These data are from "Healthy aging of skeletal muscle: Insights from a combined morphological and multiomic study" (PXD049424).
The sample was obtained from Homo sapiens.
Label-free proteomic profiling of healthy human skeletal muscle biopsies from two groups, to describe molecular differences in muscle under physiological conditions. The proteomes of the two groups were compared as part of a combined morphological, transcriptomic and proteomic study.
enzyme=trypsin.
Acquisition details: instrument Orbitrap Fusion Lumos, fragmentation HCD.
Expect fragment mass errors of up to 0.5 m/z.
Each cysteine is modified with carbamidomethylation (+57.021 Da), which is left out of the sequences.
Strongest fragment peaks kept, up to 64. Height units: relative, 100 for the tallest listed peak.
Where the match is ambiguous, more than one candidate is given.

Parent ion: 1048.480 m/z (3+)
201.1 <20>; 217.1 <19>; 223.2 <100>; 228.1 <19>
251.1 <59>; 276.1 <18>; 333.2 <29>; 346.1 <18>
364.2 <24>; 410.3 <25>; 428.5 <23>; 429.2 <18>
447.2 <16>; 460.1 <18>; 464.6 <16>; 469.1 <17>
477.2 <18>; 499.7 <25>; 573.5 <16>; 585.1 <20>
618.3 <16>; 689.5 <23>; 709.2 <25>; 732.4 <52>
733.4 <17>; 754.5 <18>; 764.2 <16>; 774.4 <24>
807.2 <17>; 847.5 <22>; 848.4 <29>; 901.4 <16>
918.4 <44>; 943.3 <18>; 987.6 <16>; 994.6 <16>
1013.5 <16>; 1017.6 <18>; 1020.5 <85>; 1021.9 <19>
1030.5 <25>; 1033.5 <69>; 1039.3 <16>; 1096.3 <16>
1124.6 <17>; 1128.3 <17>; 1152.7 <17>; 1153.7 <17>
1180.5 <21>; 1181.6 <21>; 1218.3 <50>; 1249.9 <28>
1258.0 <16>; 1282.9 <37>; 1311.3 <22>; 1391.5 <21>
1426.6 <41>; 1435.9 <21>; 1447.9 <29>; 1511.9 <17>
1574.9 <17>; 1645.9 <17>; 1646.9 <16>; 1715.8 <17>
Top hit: SYLSEEMIAEFKAAFDMFDADGGGDISVK - 99%
Mods: none
Molecular formula: C139H207N31O48S2
Calculated mass: 3142.4151 Da
Neutral mass: 3142.418 Da
Order not shown by the fragments: S1-Y2, S4-E5, A9-K12, A13-F15, D16-M17, G24-I26, S27-K29
Peak annotations: {"a2": 223.2, "y2-H2O": 228.1, "b2": 251.1, "y3": 333.2, "b3": 364.2, "y4-NH3": 429.2, "y6": 618.3, "b6": 709.2, "y8": 732.4, "y8 isotope": 733.4, "y9": 847.5, "y10-NH3": 901.4, "y10": 918.4, "y11": 1033.5, "y21++": 1096.3, "y22++": 1152.7, "y12": 1180.5, "y23++": 1218.3, "y24++": 1282.9, "y14": 1426.6, "y17": 1715.8}